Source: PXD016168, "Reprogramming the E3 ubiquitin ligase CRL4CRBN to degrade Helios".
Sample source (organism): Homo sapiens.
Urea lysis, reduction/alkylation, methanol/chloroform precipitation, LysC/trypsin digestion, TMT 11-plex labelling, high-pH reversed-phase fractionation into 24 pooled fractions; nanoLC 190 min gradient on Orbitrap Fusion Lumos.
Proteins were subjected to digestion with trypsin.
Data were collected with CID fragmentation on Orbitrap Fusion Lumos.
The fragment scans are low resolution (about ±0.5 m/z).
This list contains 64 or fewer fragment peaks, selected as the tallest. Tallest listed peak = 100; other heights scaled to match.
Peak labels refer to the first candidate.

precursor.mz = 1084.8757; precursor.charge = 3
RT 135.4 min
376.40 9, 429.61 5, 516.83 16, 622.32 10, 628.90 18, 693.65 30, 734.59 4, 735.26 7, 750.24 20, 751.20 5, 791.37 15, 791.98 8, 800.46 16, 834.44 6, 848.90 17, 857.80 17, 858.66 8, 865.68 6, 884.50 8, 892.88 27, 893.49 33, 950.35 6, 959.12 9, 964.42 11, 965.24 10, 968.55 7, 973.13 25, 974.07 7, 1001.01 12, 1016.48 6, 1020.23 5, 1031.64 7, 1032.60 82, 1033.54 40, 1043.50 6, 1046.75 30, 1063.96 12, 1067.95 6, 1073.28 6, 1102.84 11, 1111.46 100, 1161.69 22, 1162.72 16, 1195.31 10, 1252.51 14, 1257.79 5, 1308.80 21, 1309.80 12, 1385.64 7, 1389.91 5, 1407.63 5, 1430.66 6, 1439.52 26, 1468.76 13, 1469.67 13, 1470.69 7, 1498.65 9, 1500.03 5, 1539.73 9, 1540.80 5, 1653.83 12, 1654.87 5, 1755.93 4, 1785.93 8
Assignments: y1 +K(tmt) = 376.40 | y3 +M(ox)V = 622.32 | y7 = 1032.60 | y7²⁺ = 516.83 | y8 +E = 1161.69 | y9 +F = 1308.80 | y10 +C(cam) = 1468.76 | y11 +A = 1539.73 | y12 +N = 1653.83 | b9²⁺ = 628.90 | b10 +E = 1385.64 | b10²⁺ = 693.65 | b11²⁺ +I = 750.24 | b12²⁺ +T = 800.46 | b13²⁺ +N = 857.80 | b14²⁺ +A = 892.88 | b15²⁺ +C(cam) = 973.13 | b16²⁺ +F = 1046.75 | b17²⁺ +E = 1111.46 | b19²⁺ +PA = 1195.31 | b20²⁺ +N = 1252.51 | b22²⁺ +QM(ox) = 1389.91 | b23²⁺ +V = 1439.52 | b12-H2O²⁺ = 791.37 | b13-H2O²⁺ or b13-NH3²⁺ = 848.90 | b15-H2O²⁺ or b15-NH3²⁺ = 964.42 | y7 13C = 1033.54 | y8 13C = 1162.72 | y9 13C = 1309.80 | y10 13C = 1469.67 | y11 13C = 1540.80 | y12 13C = 1654.87
Candidates, best first:
#1 (tmt)-AYHEQLS(fo)VAEITNAC(cam)FEPANQM(ox)VK(tmt): 0.80
Neutral mass: 3251.605 Da